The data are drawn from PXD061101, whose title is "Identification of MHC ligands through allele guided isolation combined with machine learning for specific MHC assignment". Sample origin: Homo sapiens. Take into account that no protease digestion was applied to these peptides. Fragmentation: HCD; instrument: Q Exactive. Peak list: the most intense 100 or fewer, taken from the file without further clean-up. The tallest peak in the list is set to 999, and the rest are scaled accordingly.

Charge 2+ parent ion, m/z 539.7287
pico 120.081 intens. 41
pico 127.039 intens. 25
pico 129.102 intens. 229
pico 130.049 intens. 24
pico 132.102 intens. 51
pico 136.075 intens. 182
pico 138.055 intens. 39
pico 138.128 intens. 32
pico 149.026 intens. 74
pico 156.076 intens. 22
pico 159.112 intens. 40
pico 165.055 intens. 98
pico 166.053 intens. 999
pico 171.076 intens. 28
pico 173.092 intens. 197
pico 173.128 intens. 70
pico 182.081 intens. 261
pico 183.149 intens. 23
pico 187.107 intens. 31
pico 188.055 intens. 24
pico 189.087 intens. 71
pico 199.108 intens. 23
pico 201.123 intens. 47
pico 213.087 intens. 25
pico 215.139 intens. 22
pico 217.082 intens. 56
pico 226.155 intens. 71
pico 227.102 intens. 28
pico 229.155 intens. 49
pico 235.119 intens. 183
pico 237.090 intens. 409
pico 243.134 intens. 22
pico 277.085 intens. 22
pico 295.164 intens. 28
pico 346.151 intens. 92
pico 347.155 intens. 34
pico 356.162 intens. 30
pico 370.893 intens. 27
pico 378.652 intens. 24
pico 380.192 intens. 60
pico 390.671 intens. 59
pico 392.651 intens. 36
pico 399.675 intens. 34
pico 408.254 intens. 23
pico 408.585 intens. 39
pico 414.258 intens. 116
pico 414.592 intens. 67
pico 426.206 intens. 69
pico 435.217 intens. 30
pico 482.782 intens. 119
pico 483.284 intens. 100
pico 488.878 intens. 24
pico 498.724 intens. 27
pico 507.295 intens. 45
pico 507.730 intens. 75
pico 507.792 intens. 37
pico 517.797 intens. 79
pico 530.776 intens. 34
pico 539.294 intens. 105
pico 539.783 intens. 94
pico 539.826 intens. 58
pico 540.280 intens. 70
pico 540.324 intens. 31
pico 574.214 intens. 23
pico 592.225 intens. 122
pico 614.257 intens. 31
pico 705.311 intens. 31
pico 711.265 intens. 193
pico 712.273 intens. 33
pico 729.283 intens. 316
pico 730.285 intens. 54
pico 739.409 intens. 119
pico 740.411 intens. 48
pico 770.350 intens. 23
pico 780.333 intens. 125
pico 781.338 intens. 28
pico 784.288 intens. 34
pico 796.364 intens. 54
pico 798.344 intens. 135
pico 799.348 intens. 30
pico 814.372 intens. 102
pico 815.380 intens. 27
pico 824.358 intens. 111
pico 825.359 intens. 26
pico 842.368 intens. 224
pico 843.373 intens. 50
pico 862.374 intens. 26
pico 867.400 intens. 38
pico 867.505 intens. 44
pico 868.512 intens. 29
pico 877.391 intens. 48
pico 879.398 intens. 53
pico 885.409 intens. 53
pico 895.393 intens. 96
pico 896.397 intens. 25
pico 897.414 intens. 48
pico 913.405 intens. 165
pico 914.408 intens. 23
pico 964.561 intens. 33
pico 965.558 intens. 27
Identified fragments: 166.053 = y1+, 237.090 = y2+, 235.119 = b2+, 614.257 = b5+, 729.283 = b6+, 842.368 = b7+, 913.405 = b8+, 173.092 = y2-CH4SO+, 877.391 = y8-CH4SO+, 346.151 = b3-H2O+, 824.358 = b7-H2O+, 895.393 = b8-H2O+, 814.372 = a7+, 885.409 = a8+, 507.730 = precursor-CH4SO++, 189.087 = internal-ES-CO, 199.108 = internal-PE-CO, 217.082 = internal-ES, 227.102 = internal-PE, 592.225 = internal-PESYD, 705.311 = internal-PESYDI, 136.075 = imm. Y, 347.155 = b3-H2O+ iso1, 730.285 = b6+ iso1, 815.380 = a7+ iso1, 825.359 = b7-H2O+ iso1, 843.373 = b7+ iso1, 896.397 = b8-H2O+ iso1, 914.408 = b8+ iso1
Proposed sequence: HPESYDIAM[Oxidation]
Probability: 0.99
Theoretical neutral mass: 1077.4437 Da; Error: -0.8 ppm; Intensity explained: 49%; Bonds covered: 5 of 8; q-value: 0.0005; Protein: S1 RNA-binding domain-containing protein 1 (SRBD1, Q8N5C6); Protein positions: 829-837; Species: Homo sapiens; Measured neutral mass: 1077.443 Da